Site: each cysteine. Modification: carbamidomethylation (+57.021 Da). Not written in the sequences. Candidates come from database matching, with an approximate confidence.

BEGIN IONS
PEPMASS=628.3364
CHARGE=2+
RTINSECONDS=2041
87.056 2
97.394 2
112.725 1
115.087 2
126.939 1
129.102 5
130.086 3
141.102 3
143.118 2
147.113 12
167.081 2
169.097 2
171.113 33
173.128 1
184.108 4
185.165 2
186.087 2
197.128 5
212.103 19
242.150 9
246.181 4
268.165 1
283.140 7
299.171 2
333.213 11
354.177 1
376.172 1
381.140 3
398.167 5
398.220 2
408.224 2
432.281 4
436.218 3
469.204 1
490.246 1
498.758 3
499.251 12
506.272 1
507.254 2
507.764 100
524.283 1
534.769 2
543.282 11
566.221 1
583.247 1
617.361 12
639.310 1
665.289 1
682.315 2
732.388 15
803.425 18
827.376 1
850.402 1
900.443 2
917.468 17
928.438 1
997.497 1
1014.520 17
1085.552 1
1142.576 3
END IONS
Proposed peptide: LGAPNADGQVSVK, confident
Modifications: none
Chemical formula: C53H90N16O19
Calculated monoisotopic mass: 1254.6568 Da
Precursor error: +1.1 ppm
Intensity explained: 90%
Cleavages seen: 11 of 12
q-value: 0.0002
From protein: Costars domain-containing protein (PLOB_00021697, A0ABN8RJN6)
Position in protein: 17-29
Marked peaks:
ion	m/z
y1	147.113
y2	246.181
y3	333.213
y4	432.281
y6	617.361
y7	732.388
y8	803.425
y9	917.468
y10	1014.520
y10^2+	507.764
y11	1085.552
y11^2+	543.282
y12	1142.576
b2	171.113
b3	242.150
b6	524.283
b7	639.310
y1-H2O	129.102
y1-NH3	130.086
y9-NH3	900.443
y10-NH3	997.497
y10-H2O^2+	498.758
y10-NH3^2+	499.251
y11-NH3^2+	534.769
b5-NH3	436.218
b6-H2O	506.272
b6-NH3	507.254
a2	143.118
AP-CO internal	141.102
AP internal	169.097
PN-CO internal	184.108
NA internal	186.087
PN internal	212.103
APN internal	283.140
APNA internal	354.177
PNAD internal	398.167
PNADGQ internal	583.247
immonium N	87.056

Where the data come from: The sample material stems from Porites lobata. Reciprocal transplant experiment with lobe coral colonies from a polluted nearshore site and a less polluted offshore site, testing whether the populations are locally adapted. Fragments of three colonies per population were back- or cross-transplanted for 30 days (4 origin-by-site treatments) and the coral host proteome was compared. Recorded for this sample: material: coral fragment; extract: host S9 post-mitochondrial protein fraction, tryptic digest. The proteins had been digested by trypsin. Spectra from Q Exactive, fragmentation method HCD.